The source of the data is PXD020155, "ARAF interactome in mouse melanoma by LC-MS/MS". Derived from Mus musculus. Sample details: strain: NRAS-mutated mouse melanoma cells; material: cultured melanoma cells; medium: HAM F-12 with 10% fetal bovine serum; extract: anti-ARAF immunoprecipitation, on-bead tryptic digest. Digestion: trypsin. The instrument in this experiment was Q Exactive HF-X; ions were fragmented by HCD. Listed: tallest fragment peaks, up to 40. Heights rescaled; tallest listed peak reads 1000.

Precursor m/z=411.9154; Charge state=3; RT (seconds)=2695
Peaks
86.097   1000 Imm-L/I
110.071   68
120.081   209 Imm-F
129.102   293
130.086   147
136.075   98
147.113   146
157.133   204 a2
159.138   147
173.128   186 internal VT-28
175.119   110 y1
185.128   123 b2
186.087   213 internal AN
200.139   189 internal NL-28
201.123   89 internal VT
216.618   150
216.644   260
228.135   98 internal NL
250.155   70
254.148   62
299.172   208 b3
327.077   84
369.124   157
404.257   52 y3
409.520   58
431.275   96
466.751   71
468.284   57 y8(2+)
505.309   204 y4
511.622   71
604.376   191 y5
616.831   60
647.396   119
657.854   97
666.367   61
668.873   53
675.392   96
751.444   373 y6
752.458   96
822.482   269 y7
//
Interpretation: IANLAFVTKTR (high)
Intensity explained: 60%; Bond coverage: 8 of 10; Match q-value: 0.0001; Protein: Putative helicase MOV-10 (Mov10, P23249); Position in protein: 63-73; Measured neutral mass: 1232.724 Da